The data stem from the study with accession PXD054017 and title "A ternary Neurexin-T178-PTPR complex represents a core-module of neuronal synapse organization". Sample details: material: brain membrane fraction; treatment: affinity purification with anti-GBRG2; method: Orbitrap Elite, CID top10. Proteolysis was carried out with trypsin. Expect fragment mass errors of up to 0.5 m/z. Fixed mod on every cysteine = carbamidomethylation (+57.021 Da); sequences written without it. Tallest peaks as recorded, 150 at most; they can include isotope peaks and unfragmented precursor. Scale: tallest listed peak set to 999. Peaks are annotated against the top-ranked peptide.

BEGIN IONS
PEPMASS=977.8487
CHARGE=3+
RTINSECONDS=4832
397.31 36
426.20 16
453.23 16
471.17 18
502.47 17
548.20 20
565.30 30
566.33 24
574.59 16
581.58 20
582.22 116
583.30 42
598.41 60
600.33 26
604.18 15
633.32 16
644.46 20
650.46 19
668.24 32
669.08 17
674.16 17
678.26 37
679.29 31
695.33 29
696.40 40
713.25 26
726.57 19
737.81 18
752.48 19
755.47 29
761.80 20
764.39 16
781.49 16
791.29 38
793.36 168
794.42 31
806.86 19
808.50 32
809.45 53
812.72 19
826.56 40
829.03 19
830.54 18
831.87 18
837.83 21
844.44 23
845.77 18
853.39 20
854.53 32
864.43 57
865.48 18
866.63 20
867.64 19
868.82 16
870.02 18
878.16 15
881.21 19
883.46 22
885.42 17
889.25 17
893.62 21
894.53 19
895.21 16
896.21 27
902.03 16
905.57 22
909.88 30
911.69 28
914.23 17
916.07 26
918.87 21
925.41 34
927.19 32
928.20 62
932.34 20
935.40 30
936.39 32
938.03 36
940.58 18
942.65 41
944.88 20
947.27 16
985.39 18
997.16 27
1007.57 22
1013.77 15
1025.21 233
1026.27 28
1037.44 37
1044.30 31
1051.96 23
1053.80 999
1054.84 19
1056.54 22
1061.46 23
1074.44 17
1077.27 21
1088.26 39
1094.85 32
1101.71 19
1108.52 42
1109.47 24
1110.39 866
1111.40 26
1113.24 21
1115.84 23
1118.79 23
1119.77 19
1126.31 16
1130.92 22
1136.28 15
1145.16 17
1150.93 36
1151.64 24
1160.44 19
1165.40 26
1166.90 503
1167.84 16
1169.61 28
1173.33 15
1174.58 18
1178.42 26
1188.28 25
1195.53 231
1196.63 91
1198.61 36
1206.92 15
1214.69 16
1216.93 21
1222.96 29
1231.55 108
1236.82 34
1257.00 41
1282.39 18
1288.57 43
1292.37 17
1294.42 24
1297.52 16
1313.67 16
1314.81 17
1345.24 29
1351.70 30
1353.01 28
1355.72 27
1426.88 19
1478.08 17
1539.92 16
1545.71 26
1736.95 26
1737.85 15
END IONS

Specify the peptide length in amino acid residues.
It contains 27 residues.

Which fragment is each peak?
1053.80  y20^2
1110.39  y21^2
1166.90  y22^2
1025.21  y19^2
1195.53  y11
793.36  y7
582.22  b5-H2O or y5-NH3
1231.55  y23^2
1196.63  y11 isotope
864.43  y8
809.45  b7-NH3
826.56  b7
927.19  y17^2
794.42  y7 isotope
1351.70  y13
935.40  y9
695.33  b6-H2O
1345.24  y25^2
713.25  b6
1736.95  b16
600.33  b5
883.46  b8
865.48  y8 isotope
1737.85  b16 isotope

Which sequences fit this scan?
ELNNEILGPVIQFLGVPYAAPPTGEHR
ID confidence: 0.99
Lower-ranked matches: none

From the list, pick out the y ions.
y7, y8, y9, y11, y13, y17, y19, y20, y21, y22, y23 and y25.